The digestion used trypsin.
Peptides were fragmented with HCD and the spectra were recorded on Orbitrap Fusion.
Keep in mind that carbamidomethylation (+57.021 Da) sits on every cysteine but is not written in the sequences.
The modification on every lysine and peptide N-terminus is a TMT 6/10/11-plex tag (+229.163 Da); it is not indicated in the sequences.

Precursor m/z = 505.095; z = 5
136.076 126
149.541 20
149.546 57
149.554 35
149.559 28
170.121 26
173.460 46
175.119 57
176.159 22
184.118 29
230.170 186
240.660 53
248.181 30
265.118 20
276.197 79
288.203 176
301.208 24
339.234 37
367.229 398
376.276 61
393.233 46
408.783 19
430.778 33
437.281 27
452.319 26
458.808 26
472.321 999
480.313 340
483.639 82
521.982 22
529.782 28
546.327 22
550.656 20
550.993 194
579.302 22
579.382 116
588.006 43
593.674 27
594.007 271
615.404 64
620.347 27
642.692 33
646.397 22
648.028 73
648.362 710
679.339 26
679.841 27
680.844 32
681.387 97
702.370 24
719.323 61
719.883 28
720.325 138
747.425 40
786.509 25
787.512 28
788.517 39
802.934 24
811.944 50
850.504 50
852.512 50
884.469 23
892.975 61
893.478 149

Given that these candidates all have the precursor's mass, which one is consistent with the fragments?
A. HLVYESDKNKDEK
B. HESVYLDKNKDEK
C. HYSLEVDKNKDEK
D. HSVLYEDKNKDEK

Answer: A (HLVYESDKNKDEK). b and y ions matched in the spectrum: 14 for A, 7 for B, 7 for C and 7 for D.

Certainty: secure, 99%
Matched peaks: 648.362: y10 3+, 367.229: b1, 480.313: b2, 594.007: y9 3+, 550.993: y8 3+, 230.170: tag ion, 136.076: Imm-Y, 579.382: b3, 681.387: y11 3+, 483.639: y6 3+, 376.276: y1, 240.660: b2 2+, 339.234: a1, 184.118: b1 2+, 620.347: y3, 452.319: a2, 521.982: y7 3+, 546.327: y5 2+